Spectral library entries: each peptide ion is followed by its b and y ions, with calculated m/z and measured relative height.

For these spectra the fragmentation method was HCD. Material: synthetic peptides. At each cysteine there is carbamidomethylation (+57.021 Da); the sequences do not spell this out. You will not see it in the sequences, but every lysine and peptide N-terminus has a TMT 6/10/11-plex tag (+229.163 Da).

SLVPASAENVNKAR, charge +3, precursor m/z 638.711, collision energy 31
175.119	23	y1
246.156	4	y2
302.211	2	y3²⁺
317.202	18	b1
359.232	3	y4²⁺
408.766	4	y5²⁺
430.286	34	b2
465.788	39	y6²⁺
529.355	80	b3
565.828	4	y8²⁺
609.344	5	y9²⁺
644.862	3	y10²⁺
693.389	100	y11²⁺
697.445	9	b5
717.457	5	y4
742.923	18	y12²⁺
784.477	7	b6
799.465	11	y13²⁺
816.525	2	y5
834.988	5	b12²⁺
855.514	5	b7
870.506	13	b13²⁺
930.568	5	y6
984.556	7	b8
1059.611	3	y7
1098.599	3	b9
1385.770	12	y11

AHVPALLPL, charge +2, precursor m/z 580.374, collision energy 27
229.155	100	y2
317.697	1	b4²⁺
342.239	6	y3
353.216	17	b5²⁺
409.758	55	b6²⁺
438.266	3	b2
466.300	19	b7²⁺
514.826	1	b8²⁺
537.335	17	b3
705.424	2	b5
818.509	10	b6
931.593	34	b7

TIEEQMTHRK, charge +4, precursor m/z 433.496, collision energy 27
266.692	4	y2²⁺
301.180	3	y5³⁺
331.218	36	b1
335.222	9	y3²⁺
343.866	3	y6³⁺
376.276	5	y1
385.745	47	y4²⁺
386.880	4	y7³⁺
429.894	2	y8³⁺
444.302	94	b2
451.266	100	y5²⁺
452.569	1	b9³⁺
515.295	84	y6²⁺
573.345	61	b3
579.816	59	y7²⁺
644.337	10	y8²⁺
702.387	18	b4
830.446	5	b5

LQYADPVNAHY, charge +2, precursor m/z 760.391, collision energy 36
319.140	27	y2
343.254	14	b1
390.177	3	y3
471.313	24	b2
504.220	4	y4
634.376	18	b3
700.341	6	y6
705.413	15	b4
820.440	100	b5
917.493	5	b6
1016.561	9	b7
1130.604	10	b8
1201.641	5	b9